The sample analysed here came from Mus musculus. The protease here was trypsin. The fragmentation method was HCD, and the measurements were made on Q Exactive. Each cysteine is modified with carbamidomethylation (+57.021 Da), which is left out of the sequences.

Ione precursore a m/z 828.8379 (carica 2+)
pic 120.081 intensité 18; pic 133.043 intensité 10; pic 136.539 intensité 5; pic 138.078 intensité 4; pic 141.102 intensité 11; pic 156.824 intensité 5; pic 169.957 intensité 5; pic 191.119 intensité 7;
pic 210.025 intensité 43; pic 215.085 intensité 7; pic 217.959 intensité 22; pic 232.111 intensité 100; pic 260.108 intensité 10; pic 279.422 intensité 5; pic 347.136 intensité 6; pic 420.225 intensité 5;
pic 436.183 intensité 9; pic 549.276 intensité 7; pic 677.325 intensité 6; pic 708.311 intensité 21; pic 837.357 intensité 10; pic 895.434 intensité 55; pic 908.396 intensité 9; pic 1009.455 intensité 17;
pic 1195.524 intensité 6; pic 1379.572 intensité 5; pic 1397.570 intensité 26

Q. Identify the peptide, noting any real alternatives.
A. CVSDGETAECQCLK
Conf.: almost certain, 99%
Alternative assignments: nothing close

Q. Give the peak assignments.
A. {"133.043": "a1", "232.111": "a2", "260.108": "b2", "347.136": "b3", "420.225": "y3", "708.311": "y5", "837.357": "y6", "908.396": "y7", "1009.455": "y8", "1195.524": "y10", "1379.572": "y12-H2O", "1397.570": "y12"}

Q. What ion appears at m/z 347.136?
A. The ion b3 accounts for m/z 347.136: the first 3 residues (CVS), charge 1+.

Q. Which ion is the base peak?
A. The peak at m/z 232.111 is the ion a2, which here means the first 2 residues (CV), charge 1+, minus CO.

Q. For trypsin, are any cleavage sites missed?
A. Count: 0.